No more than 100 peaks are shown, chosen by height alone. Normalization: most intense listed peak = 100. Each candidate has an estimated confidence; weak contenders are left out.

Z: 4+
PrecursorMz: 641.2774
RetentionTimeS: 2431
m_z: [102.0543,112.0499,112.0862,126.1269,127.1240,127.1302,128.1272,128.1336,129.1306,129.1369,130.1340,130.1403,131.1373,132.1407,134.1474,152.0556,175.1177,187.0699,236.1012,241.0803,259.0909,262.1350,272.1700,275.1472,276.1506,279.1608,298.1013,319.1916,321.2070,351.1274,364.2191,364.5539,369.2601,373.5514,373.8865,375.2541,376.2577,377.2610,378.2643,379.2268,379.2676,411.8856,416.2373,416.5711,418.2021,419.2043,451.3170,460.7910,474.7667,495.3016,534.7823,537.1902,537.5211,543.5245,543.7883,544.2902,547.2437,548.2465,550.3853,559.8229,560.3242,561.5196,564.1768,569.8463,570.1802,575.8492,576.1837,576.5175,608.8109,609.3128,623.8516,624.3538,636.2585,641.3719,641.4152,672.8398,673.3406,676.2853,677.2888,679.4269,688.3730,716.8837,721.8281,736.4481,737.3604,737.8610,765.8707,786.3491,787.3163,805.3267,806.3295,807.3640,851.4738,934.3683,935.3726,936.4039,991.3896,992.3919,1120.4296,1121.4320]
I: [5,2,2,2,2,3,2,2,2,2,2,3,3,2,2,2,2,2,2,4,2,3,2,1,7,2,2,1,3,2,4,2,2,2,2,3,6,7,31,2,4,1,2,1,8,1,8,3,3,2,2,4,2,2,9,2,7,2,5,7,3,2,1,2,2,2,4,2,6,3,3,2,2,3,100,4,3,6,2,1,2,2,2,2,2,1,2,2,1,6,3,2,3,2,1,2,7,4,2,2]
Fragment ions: 102.05: imm E; 112.09: imm R-NH3; 126.13: tag reporter; 127.12: tag reporter; 127.13: tag reporter; 128.13: tag reporter; 128.13: tag reporter; 129.13: tag reporter; 129.14: tag reporter; 130.13: tag reporter; 130.14: tag reporter; 131.14: tag reporter; 132.14: tag reporter; 134.15: tag reporter; 175.12: y1; 369.26: b1++; 418.20: y4; 419.20: y4 M+1; 460.79: b4-H3PO4++; 547.24: y5; 548.25: y5 M+1; 608.81: b6-H3PO4++; 609.31: b6-H3PO4++ M+1; 672.84: b7-H3PO4++; 673.34: b7-H3PO4++ M+1; 676.29: y6; 677.29: y6 M+1; 721.83: b7++; 737.36: b8-H3PO4++; 737.86: b8-H3PO4++ M+1; 765.87: b9-H3PO4++; 786.35: b8++; 787.32: y7-H2O; 805.33: y7; 806.33: y7 M+1; 934.37: y8; 935.37: y8 M+1; 991.39: y9; 992.39: y9 M+1; 1120.43: y10; 1121.43: y10 M+1
Leading candidate: [TMTpro]-K[TMTpro]GS[Phospho]GS[Phospho]EQEGEEEEGGER
Probability: 98%
Error: -0.5 ppm | Matched intensity: 29% | Bonds covered: 9 of 16 | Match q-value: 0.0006 | Order not shown by the fragments: G2-Q7, G14-E16

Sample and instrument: Conditions of this sample: fraction: 1. The digest was prepared with trypsin. MS2 fragmentation method: HCD.